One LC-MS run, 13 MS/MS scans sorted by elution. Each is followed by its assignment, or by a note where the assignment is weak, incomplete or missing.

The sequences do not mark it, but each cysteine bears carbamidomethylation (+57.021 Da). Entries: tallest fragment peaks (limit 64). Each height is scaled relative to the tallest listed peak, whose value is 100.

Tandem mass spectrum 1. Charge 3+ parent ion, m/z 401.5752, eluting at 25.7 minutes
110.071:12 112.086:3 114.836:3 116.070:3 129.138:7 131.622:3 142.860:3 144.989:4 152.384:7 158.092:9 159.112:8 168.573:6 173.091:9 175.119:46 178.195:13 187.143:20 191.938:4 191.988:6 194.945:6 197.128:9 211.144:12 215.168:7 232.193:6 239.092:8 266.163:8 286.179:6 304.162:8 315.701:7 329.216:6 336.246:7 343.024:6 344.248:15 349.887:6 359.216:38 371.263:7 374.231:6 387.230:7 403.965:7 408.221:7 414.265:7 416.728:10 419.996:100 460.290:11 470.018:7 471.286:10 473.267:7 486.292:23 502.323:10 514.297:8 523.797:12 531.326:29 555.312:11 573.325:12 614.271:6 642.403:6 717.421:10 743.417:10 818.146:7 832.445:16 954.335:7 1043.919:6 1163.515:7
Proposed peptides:
#1 K(me2)TLDSVAK(me2)ER | 90%
Elemental formula: C52H95N15O17; Monoisotopic mass: 1201.7030 Da; Share of listed intensity explained: 44%; Backbone bonds with an ion: 9 of 9; From protein: Prelamin-A/C (Lmna, P48678); Residues: 90-99; Residues the ladder does not order: none
Peak annotations: y1 +R (175.119), y2 +E (304.162), y3 +K(me2) (460.290), y4 +A (531.326), y4^2 (266.163), y5^2 +V (315.701), y6 +S (717.421), y6^2 (359.216), y7 +D (832.445), y7^2 (416.728), y8^2 +L (473.267), y9^2 +T (523.797), b3 +K(me2)TL (371.263), b4 +D (486.292), b5 +S (573.325), b7 +VA (743.417), y1-NH3 (158.092), y4-NH3 (514.297), y7-NH3^2 (408.221), b5-H2O (555.312), a1 (129.138), imm(R-NH3) (112.086)

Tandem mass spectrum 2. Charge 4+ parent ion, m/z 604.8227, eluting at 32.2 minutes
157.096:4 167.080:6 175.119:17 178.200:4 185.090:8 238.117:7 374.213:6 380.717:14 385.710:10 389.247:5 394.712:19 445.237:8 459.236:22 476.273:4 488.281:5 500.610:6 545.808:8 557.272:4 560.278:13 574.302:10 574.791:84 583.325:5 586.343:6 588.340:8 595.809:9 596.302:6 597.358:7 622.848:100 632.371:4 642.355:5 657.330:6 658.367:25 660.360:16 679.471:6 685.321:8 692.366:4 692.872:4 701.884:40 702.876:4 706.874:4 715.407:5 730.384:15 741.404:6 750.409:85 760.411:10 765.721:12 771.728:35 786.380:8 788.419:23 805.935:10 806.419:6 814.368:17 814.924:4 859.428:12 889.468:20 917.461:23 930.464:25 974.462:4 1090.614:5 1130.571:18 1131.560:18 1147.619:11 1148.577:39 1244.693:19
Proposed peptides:
#1 APGPVHTQEIEEN(deam)LLSLEVAIR | 35%
Peak annotations: y1 +R (175.119), b7 (660.360), b8 +Q (788.419), b8^2 (394.712), b9 +E (917.461), b9^2 (459.236), y14-H2O^2 (805.935), b7-H2O (642.355), b8-H2O^2 (385.710), b15-H2O^2 (806.419), a9 (889.468)

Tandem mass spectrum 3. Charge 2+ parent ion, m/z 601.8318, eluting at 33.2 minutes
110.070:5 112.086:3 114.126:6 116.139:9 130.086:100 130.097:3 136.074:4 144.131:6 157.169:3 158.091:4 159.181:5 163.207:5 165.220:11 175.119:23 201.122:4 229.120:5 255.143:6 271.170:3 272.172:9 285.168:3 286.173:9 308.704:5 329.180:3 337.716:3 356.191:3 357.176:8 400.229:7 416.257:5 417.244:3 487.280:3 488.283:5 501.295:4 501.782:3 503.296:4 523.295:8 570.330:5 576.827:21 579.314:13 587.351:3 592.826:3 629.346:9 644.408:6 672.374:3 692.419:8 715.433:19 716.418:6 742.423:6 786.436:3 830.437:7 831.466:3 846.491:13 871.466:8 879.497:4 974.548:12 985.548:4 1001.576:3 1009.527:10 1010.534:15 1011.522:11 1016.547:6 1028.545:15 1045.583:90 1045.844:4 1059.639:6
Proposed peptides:
#1 (me2)-EAQMAAK(me2)LER | 90%
Elemental formula: C51H91N15O16S; Monoisotopic mass: 1201.6489 Da; Share of listed intensity explained: 54%; Backbone bonds with an ion: 6 of 9; From protein: Stathmin (Stmn1, P54227); Residues: 113-122; Residues the ladder does not order: M4-A5, A6-K7, L8-E9
Peak annotations: y1 +R (175.119), y3 +LE (417.244), y5 +AK(me2) (644.408), y7 +MA (846.491), y8 +Q (974.548), y9 +A (1045.583), y9^2 (523.295), b2 +(me2)-EA (229.120), b3 +Q (357.176), b9 (1028.545), y1-NH3 (158.091), b9-H2O (1010.534), b9-NH3 (1011.522), a1 (130.086), a2 (201.122), a3 (329.180), p-H2O^2 (592.826), imm(R-NH3) (112.086)

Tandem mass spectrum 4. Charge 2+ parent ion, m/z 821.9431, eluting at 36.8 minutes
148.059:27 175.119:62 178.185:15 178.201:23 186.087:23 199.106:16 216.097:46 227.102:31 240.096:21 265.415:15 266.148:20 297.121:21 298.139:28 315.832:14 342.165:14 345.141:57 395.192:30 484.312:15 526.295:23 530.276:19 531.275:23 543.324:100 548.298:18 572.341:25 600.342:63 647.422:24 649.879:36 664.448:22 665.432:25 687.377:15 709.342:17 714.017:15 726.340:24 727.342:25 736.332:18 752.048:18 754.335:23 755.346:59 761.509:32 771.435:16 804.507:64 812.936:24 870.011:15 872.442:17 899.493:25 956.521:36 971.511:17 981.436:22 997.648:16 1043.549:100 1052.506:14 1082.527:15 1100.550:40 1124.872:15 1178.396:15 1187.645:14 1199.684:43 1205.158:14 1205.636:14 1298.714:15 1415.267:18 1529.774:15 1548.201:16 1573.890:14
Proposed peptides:
#1 TNEVK(me2)SGGAVEPLGTR | 90%
Elemental formula: C69H119N21O25; Monoisotopic mass: 1641.8686 Da; Share of listed intensity explained: 48%; Backbone bonds with an ion: 10 of 15; From protein: Zinc finger protein ZPR1 (Zpr1, Q62384); Residues: 295-310; Residues the ladder does not order: T1-N2, G8-A9, P12-T15
Peak annotations: y1 +R (175.119), y5 (543.324), y7 +VE (771.435), y9 +GA (899.493), y10 +G (956.521), y11 +S (1043.549), y12 +K(me2) (1199.684), y13^2 +V (649.879), b2 +TN (216.097), b3 +E (345.141), b5 +VK(me2) (600.342), b6 +S (687.377), b9 +GGA (872.442), b10 +V (971.511), b11 +E (1100.550), y5-NH3 (526.295), b11-H2O (1082.527), a5 (572.341), p-H2O^2 (812.936), int(GGA) (186.087), int(EP-CO) (199.106), int(EP) (227.102)

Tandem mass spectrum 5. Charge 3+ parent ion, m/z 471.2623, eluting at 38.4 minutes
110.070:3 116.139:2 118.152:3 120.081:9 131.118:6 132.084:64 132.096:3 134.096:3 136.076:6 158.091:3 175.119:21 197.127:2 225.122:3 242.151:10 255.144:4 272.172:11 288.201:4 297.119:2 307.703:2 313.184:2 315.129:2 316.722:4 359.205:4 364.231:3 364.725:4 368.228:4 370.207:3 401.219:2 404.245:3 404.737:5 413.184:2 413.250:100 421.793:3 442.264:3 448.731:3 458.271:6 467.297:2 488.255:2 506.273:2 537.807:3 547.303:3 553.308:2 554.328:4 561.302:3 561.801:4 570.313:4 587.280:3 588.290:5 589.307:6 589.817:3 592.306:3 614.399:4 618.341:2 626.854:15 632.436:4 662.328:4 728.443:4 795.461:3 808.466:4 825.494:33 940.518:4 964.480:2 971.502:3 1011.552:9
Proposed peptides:
#1 (me2)-MLQADPNK(me2)VSPR | 90%
Elemental formula: C61H106N18O18S; Monoisotopic mass: 1410.7653 Da; Share of listed intensity explained: 75%; Backbone bonds with an ion: 11 of 11; From protein: RNA-splicing ligase RtcB homolog (Rtcb, Q99LF4); Residues: 199-210; Residues the ladder does not order: none
Peak annotations: y1 +R (175.119), y2 +P (272.172), y3 +S (359.205), y4 +V (458.271), y5 +K(me2) (614.399), y5^2 (307.703), y6 +N (728.443), y6^2 (364.725), y7 +P (825.494), y7^2 (413.250), y8 +D (940.518), y9 +A (1011.552), y10^2 +Q (570.313), y11^2 +L (626.854), b3 +(me2)-MLQ (401.219), b5 +AD (587.280), y1-NH3 (158.091), y2-NH3 (255.144), y7-NH3 (808.466), y7-H2O^2 (404.245), y7-NH3^2 (404.737), y10-H2O^2 (561.302), y11-NH3^2 (618.341), b10-H2O^2 (561.801), a1 (132.084), int(LQ) (242.151), int(QAD) (315.129), int(PNK(me2)) (368.228), int(PNK(me2)V) (467.297), int(PNK(me2)VS) (554.328)

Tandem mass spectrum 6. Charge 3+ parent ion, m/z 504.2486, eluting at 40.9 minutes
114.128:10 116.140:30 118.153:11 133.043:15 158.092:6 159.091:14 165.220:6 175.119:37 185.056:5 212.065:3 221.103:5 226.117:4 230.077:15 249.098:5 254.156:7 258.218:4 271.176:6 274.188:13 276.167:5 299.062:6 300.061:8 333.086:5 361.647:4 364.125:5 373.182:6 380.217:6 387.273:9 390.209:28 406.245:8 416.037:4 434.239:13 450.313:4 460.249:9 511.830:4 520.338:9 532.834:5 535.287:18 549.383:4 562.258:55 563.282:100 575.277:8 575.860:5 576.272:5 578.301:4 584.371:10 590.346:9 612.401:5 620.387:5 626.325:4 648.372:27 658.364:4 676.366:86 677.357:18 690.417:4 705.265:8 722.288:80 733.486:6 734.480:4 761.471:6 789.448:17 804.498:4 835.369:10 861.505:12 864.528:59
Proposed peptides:
#1 K(me2)NYELLCGDNTR | 85%
Elemental formula: C63H103N19O22S; Monoisotopic mass: 1509.7246 Da; Share of listed intensity explained: 60%; Backbone bonds with an ion: 9 of 11; From protein: Serotransferrin (TF, Q29443); Residues: 244-255; Residues the ladder does not order: K1-N2, G8-D9
Peak annotations: y1 +R (175.119), y2 +T (276.167), y3 +N (390.209), y5 +GD (562.258), y6 +C (722.288), y6^2 (361.647), y7 +L (835.369), b2 +K(me2)N (271.176), b3 +Y (434.239), b4 +E (563.282), b5 +L (676.366), b6 +L (789.448), y1-NH3 (158.092), y3-NH3 (373.182), y6-NH3 (705.265), a3 (406.245), a4 (535.287), a5 (648.372), int(DN) (230.077), int(CGD) (333.086), imm(C(cam)) (133.043)

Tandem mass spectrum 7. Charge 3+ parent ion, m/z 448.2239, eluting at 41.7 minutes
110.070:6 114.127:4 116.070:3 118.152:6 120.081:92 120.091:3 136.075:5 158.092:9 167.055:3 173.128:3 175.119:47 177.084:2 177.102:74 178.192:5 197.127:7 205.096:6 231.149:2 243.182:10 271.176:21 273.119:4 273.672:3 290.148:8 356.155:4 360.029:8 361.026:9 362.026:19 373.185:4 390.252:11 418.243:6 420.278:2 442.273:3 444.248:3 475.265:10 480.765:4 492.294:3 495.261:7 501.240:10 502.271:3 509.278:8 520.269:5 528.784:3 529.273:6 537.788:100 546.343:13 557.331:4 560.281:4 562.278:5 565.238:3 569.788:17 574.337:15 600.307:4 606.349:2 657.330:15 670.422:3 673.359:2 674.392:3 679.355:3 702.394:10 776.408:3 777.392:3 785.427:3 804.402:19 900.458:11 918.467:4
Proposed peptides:
#1 GFGGK(me2)FGVQM(ox)DR | 85%
Elemental formula: C59H91N17O17S; Monoisotopic mass: 1341.6500 Da; Share of listed intensity explained: 65%; Backbone bonds with an ion: 6 of 11; From protein: Src substrate cortactin (Cttn, Q60598); Residues: 120-131; Residues the ladder does not order: G1-F2, G3-K5, F6-G7, Q9-M10
Peak annotations: y1 +R (175.119), y2 +D (290.148), y4 +QM(ox) (565.238), y10^2 (569.788), b2 +GF (205.096), b5 +GGK(me2) (475.265), b7 +FG (679.355), y1-NH3 (158.092), y2-NH3 (273.119), y3-CH4SO (373.185), y4-CH4SO (501.240), y5-CH4SO (600.307), y6-CH4SO (657.330), y7-CH4SO (804.402), y10-CH4SO^2 (537.788), a2 (177.102), int(GGK(me2)) (271.176), int(FGGK(me2)) (418.243), imm(F) (120.081)

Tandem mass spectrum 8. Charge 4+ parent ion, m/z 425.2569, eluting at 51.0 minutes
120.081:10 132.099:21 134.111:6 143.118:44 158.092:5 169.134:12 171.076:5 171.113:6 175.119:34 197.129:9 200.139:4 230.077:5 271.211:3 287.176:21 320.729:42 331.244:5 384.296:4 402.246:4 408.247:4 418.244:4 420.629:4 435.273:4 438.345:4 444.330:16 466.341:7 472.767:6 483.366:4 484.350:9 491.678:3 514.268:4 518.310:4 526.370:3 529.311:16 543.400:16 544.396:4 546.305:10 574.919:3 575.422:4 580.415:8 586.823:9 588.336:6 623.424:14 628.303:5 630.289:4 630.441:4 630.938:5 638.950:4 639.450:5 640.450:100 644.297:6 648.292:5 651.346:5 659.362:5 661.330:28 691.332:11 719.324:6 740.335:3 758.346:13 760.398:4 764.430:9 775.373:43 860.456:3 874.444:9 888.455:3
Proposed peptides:
#1 AVFK(me2)GGQDNIPVLK(me2)R | 35%
Peak annotations: y1 +R (175.119), y2 +K(me2) (331.244), y3 +L (444.330), y4 +V (543.400), y5 +P (640.450), y5^2 (320.729), b2 +AV (171.113), y1-NH3 (158.092), y4-NH3 (526.370), y5-NH3 (623.424), a2 (143.118), int(PV-CO) (169.134), int(PV) (197.129), int(DN) (230.077), int(FK(me2)GG) (418.244), int(PVLK(me2)) (466.341), imm(F) (120.081)

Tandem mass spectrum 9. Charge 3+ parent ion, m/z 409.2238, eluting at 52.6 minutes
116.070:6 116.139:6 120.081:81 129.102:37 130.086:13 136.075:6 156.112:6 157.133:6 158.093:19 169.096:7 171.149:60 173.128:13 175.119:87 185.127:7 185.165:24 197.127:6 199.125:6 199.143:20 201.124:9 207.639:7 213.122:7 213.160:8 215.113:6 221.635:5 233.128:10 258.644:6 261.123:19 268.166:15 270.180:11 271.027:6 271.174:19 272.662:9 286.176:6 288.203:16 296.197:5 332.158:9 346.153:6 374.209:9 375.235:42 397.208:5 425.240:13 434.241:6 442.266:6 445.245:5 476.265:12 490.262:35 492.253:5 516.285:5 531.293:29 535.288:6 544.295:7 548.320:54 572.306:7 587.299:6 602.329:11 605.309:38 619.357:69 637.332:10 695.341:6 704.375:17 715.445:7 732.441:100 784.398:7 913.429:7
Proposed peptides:
#1 (me2)-QK(me2)EFFDSIR | 90%
Elemental formula: C57H88N14O16; Monoisotopic mass: 1224.6503 Da; Share of listed intensity explained: 36%; Backbone bonds with an ion: 7 of 8; Residues the ladder does not order: K2-E3
Peak annotations: y1 +R (175.119), y2 +I (288.203), y3 +S (375.235), y4 +D (490.262), y5 +F (637.332), y6 +F (784.398), y8^2 +K(me2)E (535.288), b3 +(me2)-QK(me2)E (442.266), b3^2 (221.635), y1-NH3 (158.093), y2-NH3 (271.174), b2-NH3 (296.197), b3-NH3 (425.240), b3-NH3^2 (213.122), b4-NH3 (572.306), a1 (129.102), imm(F) (120.081)

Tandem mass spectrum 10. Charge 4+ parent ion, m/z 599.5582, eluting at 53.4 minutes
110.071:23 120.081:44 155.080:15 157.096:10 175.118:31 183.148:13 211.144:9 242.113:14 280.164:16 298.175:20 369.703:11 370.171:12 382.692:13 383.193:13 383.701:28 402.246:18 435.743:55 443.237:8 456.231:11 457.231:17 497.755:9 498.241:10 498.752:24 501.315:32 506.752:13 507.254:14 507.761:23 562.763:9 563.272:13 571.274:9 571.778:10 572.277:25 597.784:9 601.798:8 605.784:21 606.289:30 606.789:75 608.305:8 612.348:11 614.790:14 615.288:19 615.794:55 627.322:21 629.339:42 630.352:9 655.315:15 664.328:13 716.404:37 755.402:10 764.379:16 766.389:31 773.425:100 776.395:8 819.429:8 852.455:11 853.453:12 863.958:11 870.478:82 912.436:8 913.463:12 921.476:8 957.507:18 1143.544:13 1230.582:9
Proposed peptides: no peptide assigned

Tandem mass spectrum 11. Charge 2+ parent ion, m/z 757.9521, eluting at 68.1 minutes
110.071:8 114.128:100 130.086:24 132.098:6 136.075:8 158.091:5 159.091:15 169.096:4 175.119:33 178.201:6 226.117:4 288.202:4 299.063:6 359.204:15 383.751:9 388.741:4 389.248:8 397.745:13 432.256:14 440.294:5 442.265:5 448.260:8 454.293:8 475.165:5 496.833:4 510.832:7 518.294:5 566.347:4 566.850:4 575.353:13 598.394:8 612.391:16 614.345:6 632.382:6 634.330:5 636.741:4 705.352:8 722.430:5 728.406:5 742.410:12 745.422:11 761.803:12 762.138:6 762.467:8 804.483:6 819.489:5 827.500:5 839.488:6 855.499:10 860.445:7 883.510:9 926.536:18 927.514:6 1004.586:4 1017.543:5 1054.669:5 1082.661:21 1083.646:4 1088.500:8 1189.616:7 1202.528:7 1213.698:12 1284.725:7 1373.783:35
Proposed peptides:
#1 (me2)-ISK(me2)LEQQLAK(me2)MAA | 30%
#2 GAQRLVLTSRSGIR as its M+1 isotope | 20%
Peak annotations, taking the likeliest candidate: y4 (448.260), y6 +LA (632.382), y9 +EQQ (1017.543), y12 +SK(me2)L (1373.783), b7^2 (442.265), b10^2 +LAK(me2) (612.391), a1 (114.128)

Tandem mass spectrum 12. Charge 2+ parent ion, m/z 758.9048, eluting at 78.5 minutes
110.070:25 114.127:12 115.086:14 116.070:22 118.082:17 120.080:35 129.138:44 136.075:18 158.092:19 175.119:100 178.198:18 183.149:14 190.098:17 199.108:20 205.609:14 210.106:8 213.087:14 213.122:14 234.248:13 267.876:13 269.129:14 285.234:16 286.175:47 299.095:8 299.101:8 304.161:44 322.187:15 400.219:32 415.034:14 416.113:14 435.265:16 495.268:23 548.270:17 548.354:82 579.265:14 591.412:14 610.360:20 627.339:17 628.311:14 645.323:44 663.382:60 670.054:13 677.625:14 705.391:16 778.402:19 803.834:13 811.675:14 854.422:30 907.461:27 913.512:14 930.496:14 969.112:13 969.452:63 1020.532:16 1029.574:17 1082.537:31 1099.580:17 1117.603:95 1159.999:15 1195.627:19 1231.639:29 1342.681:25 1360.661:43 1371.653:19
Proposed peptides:
#1 (me2)-KENPIEDDLIFR | 55%
#2 K(me2)ENPIEDDLIFR | 35%
Peak annotations, taking the likeliest candidate: y1 +R (175.119), y2 +F (322.187), y3 +I (435.265), y4 +L (548.354), y5 +D (663.382), y6 +D (778.402), y7 +E (907.461), y8 +I (1020.532), y9 +P (1117.603), y10 +N (1231.639), y11 +E (1360.661), b2 +(me2)-KE (286.175), b3 +N (400.219), b5 +PI (610.360), b7 +ED (854.422), b8 +D (969.452), b9 +L (1082.537), b10 +I (1195.627), b11 +F (1342.681), y1-NH3 (158.092), y9-H2O (1099.580), a1 (129.138), imm(F) (120.080)

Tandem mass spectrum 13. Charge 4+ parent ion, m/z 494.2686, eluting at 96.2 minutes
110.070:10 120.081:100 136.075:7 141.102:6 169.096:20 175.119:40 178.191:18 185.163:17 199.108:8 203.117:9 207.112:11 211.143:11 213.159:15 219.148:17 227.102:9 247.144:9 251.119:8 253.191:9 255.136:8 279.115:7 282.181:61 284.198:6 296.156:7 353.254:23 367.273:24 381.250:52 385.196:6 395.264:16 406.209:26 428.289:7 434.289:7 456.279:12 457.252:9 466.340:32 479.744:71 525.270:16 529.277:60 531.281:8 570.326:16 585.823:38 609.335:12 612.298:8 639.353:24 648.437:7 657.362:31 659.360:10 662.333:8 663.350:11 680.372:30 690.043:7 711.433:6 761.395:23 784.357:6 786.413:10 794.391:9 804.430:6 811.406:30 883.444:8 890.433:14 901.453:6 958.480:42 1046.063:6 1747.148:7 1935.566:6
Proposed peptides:
#1 (me2)-DK(me2)GVNSFLVFMAYK(me2)DR | 90%
Elemental formula: C92H144N22O24S; Monoisotopic mass: 1973.0445 Da; Share of listed intensity explained: 63%; Backbone bonds with an ion: 10 of 15; From protein: Dihydropyrimidinase-related protein 4 (Dpysl4, O35098); Residues: 158-173; Residues the ladder does not order: D1-V4, Y13-D15
Peak annotations: y1 +R (175.119), y4 +YK(me2)D (609.335), y5 +A (680.372), y6 +M (811.406), y6^2 (406.209), y7 +F (958.480), y7^2 (479.744), y8^2 +V (529.277), y9^2 +L (585.823), y10^2 +F (659.360), b4 (456.279), b5 +N (570.326), b6 +S (657.362), b7 +F (804.430), y5-NH3 (663.350), y6-NH3 (794.391), b2-H2O (282.181), b6-H2O (639.353), b7-H2O (786.413), a4 (428.289), int(LV-CO) (185.163), int(LV) (213.159), int(VF-CO) (219.148), int(VF) (247.144), int(FM-CO) (251.119), int(FM) (279.115), imm(F) (120.081), imm(Y) (136.075)

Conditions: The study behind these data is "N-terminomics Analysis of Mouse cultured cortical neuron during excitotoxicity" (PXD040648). organism=Mus musculus. The study asks which neuronal proteins are proteolytically processed during glutamate-induced excitotoxicity, using N-terminomics (TAILS) on cultured mouse cortical neurons. Untreated neurons and neurons treated with 100 µM glutamate, with or without 20 µM calpeptin, for 30 or 240 min were differentially dimethyl-labelled and combined 1:1, in three biological replicates. These runs appear to be fractions of a calpeptin plus glutamate, 240 min, replicate 3 mix. Protein cleavage by trypsin. Instrument: LTQ Orbitrap; fragmentation: HCD.